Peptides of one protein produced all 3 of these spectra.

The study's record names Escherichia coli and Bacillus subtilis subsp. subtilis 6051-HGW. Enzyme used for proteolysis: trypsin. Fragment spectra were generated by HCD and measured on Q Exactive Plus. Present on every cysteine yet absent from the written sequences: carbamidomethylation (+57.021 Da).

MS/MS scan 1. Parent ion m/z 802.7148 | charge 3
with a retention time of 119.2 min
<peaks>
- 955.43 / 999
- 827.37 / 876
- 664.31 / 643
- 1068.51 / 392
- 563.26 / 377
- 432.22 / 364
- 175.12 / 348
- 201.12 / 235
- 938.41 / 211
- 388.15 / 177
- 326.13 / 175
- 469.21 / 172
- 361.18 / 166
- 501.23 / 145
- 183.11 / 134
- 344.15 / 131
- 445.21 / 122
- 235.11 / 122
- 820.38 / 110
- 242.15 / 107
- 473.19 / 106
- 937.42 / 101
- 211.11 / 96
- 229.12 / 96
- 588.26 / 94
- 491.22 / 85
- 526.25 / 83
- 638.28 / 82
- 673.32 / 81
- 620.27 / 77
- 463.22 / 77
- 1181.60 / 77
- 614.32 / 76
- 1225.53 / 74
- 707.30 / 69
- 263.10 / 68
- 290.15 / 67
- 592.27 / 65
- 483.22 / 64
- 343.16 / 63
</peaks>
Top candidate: EVDFFSIGTNDLIQYTMAADR (prob. 99%)
Annotation: y1 (175.12), a2 (201.12), b2-H2O (211.11), b2 (229.12), int FS (235.11), int IQ (242.15), int DF (263.10), y2 (290.15), b3-H2O (326.13), int NDL (343.16), b3 (344.15), y3 (361.18), int GTND (388.15), y4 (432.22), a4 (463.22), y8-H2O^2 (469.21), b4 (491.22), y9-NH3^2 (526.25), y5 (563.26), b5-H2O (620.27), b5 (638.28), y6 (664.31), b6-H2O (707.30), b7-H2O (820.38), y7 (827.37), y8-H2O (937.42), y8-NH3 (938.41), y8 (955.43), y9 (1068.51), y10 (1181.60), b11 (1225.53)

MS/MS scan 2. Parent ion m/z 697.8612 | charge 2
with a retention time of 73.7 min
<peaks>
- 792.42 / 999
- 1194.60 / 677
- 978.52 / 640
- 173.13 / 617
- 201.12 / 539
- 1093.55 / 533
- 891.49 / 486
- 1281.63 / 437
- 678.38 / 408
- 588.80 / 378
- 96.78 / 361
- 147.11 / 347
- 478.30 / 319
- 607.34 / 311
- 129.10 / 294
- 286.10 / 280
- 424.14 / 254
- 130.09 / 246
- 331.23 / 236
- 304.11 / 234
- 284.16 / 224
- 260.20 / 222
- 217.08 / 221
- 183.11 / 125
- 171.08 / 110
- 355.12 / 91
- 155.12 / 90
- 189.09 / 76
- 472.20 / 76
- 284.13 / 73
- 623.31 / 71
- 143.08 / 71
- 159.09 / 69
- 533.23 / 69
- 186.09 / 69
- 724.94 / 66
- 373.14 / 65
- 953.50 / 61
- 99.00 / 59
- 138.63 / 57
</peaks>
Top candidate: ISTDSVNAEFALK (prob. 99%)
Annotation: y1-H2O (129.10), y1-NH3 (130.09), y1 (147.11), int ST-H2O (171.08), a2 (173.13), b2-H2O (183.11), int NA (186.09), int ST (189.09), b2 (201.12), int TD (217.08), y2 (260.20), b3-H2O (284.16), int STD-H2O (286.10), int STD (304.11), y3 (331.23), y4 (478.30), y11-H2O^2 (588.80), y5 (607.34), y6 (678.38), y7 (792.42), y8 (891.49), y9 (978.52), y10 (1093.55), y11 (1194.60), y12 (1281.63)

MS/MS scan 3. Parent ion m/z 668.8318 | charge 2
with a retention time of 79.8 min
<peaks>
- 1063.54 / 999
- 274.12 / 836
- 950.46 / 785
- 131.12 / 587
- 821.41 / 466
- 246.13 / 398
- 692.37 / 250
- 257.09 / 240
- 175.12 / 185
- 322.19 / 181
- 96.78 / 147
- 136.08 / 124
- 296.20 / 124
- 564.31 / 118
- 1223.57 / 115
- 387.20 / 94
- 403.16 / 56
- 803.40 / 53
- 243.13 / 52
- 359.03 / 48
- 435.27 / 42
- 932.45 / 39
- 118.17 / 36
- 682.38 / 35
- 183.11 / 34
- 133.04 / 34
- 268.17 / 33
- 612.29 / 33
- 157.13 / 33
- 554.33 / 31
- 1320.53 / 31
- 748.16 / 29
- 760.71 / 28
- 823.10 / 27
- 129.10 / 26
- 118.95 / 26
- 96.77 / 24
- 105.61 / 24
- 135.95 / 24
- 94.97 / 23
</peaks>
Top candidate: LCLEEQEIFR (prob. 99%)
Annotation: immonium C(cam) (133.04), y1 (175.12), int LE (243.13), a2 (246.13), b2 (274.12), y2 (322.19), b3 (387.20), int CLE (403.16), y3 (435.27), y4 (564.31), y9^2 (612.29), y5 (692.37), y6-H2O (803.40), y6 (821.41), y7-H2O (932.45), y7 (950.46), y8 (1063.54), y9 (1223.57)

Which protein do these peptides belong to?
Phosphoenolpyruvate-protein phosphotransferase (ptsI, P08838, Bacillus subtilis).

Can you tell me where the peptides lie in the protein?
ISTDSVNAEFALK (93-105), LCLEEQEIFR (362-371), EVDFFSIGTNDLIQYTMAADR (445-465).

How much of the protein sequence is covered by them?
The protein has 570 residues and they cover 44 of them (8%).